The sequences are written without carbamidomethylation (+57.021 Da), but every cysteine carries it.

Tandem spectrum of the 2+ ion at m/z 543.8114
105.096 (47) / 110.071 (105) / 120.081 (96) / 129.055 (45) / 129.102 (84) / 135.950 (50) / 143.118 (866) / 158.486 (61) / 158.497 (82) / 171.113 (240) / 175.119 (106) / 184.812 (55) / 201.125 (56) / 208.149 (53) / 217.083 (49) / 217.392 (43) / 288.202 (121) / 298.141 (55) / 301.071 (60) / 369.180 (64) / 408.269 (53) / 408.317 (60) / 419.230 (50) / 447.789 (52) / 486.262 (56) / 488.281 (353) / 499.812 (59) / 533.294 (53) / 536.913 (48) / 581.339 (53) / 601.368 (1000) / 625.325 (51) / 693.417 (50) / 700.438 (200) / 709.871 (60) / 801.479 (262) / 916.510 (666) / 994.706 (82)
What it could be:
  GIDTVLAELR - 99%
Molecular formula: C47H83N13O16; Error: +0.2 ppm; Matched intensity: 74%; Bond coverage: 7 of 9; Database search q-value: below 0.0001; Neutral mass: 1085.608 Da; Order not fixed by the main ion series: G1-I2, A7-E8
Ions assigned:
ion	m/z
y5+	601.368
a2+	143.118
y8+	916.510
y4+	488.281
y7+	801.479
b2+	171.113
y6+	700.438
y2+	288.202
y1+	175.119
b4-H2O+	369.180
internal TV	201.125
b5+	486.262
b6-H2O+	581.339
internal DT	217.083

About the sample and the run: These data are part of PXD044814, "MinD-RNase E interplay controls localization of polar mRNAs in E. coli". The sample comes from Escherichia coli. The sample: strain: chi1488 (minicell-producing); material: minicells (cell poles); extract: anti-GFP pull-down of MS2-GFP-bound RNA, on-bead tryptic digest. Enzyme used for proteolysis: trypsin. MS instrument: Q Exactive Plus. Peaks come from MaxQuant's processed lists, in which most multiply charged fragments are given as 1+.